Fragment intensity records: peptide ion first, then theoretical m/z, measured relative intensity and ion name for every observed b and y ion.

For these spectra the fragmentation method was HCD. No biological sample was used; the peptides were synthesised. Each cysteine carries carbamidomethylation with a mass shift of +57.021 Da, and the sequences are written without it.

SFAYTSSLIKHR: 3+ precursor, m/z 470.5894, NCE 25
m/z 175.119 (I=3) [y1]
m/z 235.108 (I=21) [b2]
m/z 306.145 (I=5) [b3]
m/z 312.178 (I=3) [y2]
m/z 420.756 (I=4) [y7^2+]
m/z 440.273 (I=3) [y3]
m/z 471.280 (I=21) [y8^2+]
m/z 552.812 (I=30) [y9^2+]
m/z 553.357 (I=3) [y4]
m/z 588.330 (I=100) [y10^2+]
m/z 661.864 (I=3) [y11^2+]
m/z 666.441 (I=1) [y5]
m/z 753.473 (I=2) [y6]
m/z 840.505 (I=3) [y7]
m/z 941.553 (I=3) [y8]

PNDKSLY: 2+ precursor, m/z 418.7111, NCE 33
m/z 182.081 (I=100) [y1]
m/z 212.103 (I=20) [b2]
m/z 271.632 (I=4) [b5^2+]
m/z 295.165 (I=7) [y2]
m/z 327.130 (I=23) [b3]
m/z 455.225 (I=13) [b4]
m/z 510.292 (I=10) [y4]
m/z 542.257 (I=19) [b5]
m/z 625.319 (I=12) [y5]
m/z 739.362 (I=18) [y6]

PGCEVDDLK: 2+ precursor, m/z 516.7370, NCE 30
m/z 147.113 (I=83) [y1]
m/z 155.081 (I=23) [b2]
m/z 260.197 (I=95) [y2]
m/z 315.112 (I=18) [b3]
m/z 375.224 (I=13) [y3]
m/z 444.155 (I=16) [b4]
m/z 490.251 (I=17) [y4]
m/z 543.223 (I=18) [b5]
m/z 589.319 (I=22) [y5]
m/z 658.250 (I=15) [b6]
m/z 718.362 (I=30) [y6]
m/z 773.277 (I=67) [b7]
m/z 878.392 (I=36) [y7]
m/z 935.414 (I=100) [y8]

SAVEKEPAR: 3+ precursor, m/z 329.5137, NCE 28
m/z 159.076 (I=36) [b2]
m/z 172.108 (I=14) [y3^2+]
m/z 175.119 (I=91) [y1]
m/z 246.156 (I=13) [y2]
m/z 258.145 (I=10) [b3]
m/z 300.677 (I=29) [y5^2+]
m/z 343.209 (I=100) [y3]
m/z 365.198 (I=19) [y6^2+]
m/z 414.732 (I=43) [y7^2+]
m/z 450.251 (I=20) [y8^2+]
m/z 472.251 (I=48) [y4]
m/z 600.346 (I=67) [y5]
m/z 729.389 (I=44) [y6]

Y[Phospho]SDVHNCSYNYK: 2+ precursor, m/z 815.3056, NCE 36
m/z 147.113 (I=100) [y1]
m/z 310.176 (I=94) [y2]
m/z 331.069 (I=94) [b2]
m/z 424.219 (I=37) [y3]
m/z 543.227 (I=63) [y8^2+]
m/z 674.314 (I=11) [y5]
m/z 682.223 (I=55) [b5]
m/z 796.266 (I=16) [b6]
m/z 834.345 (I=21) [y6]
m/z 948.388 (I=52) [y7]
m/z 1085.447 (I=52) [y8]
m/z 1320.435 (I=19) [b10]

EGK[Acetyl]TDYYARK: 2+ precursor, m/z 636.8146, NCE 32
m/z 147.113 (I=6) [y1]
m/z 303.214 (I=11) [y2]
m/z 357.177 (I=36) [b3]
m/z 374.251 (I=20) [y3]
m/z 408.206 (I=1) [y6^2+]
m/z 458.225 (I=2) [b4]
m/z 458.730 (I=7) [y7^2+]
m/z 537.314 (I=33) [y4]
m/z 543.783 (I=23) [y8^2+]
m/z 572.293 (I=28) [y9^2+]
m/z 700.378 (I=58) [y5]
m/z 815.405 (I=61) [y6]
m/z 916.452 (I=100) [y7]
m/z 1086.558 (I=5) [y8]
m/z 1126.516 (I=5) [b9]
m/z 1143.579 (I=2) [y9]

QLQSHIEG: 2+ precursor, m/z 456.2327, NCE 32
m/z 205.082 (I=31) [y2]
m/z 242.150 (I=38) [b2]
m/z 297.653 (I=4) [b5^2+]
m/z 318.166 (I=27) [y3]
m/z 335.661 (I=12) [y6^2+]
m/z 370.208 (I=8) [b3]
m/z 392.203 (I=8) [y7^2+]
m/z 455.225 (I=54) [y4]
m/z 542.257 (I=100) [y5]
m/z 594.299 (I=19) [b5]
m/z 670.315 (I=65) [y6]
m/z 707.383 (I=4) [b6]
m/z 783.400 (I=19) [y7]

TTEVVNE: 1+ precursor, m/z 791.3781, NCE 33
m/z 203.103 (I=22) [b2]
m/z 262.103 (I=26) [y2]
m/z 332.145 (I=100) [b3]
m/z 361.172 (I=12) [y3]
m/z 431.214 (I=76) [b4]
m/z 530.282 (I=10) [b5]